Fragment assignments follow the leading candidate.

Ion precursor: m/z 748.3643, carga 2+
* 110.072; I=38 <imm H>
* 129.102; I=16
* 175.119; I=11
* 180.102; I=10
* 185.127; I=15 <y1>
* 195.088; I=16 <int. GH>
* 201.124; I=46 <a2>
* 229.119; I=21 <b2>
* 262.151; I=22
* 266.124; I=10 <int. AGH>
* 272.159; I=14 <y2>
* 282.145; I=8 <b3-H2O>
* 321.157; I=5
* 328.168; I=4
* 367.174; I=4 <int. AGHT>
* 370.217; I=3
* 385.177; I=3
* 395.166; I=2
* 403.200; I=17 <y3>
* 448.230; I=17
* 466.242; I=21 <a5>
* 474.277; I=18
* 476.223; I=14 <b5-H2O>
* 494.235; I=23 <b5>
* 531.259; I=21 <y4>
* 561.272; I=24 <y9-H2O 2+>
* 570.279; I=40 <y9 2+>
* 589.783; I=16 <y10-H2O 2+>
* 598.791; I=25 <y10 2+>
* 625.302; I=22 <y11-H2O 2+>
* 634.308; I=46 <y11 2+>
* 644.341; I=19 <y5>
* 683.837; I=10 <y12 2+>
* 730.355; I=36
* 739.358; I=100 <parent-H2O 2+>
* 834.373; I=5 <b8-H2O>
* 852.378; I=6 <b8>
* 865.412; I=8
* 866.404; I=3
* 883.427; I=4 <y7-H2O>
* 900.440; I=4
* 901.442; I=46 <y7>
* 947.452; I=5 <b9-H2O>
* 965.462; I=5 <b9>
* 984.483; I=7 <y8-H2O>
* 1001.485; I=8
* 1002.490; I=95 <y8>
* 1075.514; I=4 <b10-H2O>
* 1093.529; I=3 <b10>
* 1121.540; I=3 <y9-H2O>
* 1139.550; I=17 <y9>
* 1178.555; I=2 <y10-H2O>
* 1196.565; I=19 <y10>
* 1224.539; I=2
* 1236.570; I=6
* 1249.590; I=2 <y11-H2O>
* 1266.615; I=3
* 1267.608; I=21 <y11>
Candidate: EVAGHTEQLQMSR[+10.0083] (confidence 0.99)
Chemical formula: C54[13C]6H100N16[15N]4O22S
Theoretical neutral mass: 1494.7124 Da
Bonds covered: 11 of 12
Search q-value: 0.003
Precursor neutral mass: 1494.714 Da

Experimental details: Sample: Mus musculus. Recorded for this sample: material: nuclear extract; extract: GFP-trap immunoprecipitate. The proteins underwent trypsin digestion. These are HCD spectra acquired on Q Exactive HF-X.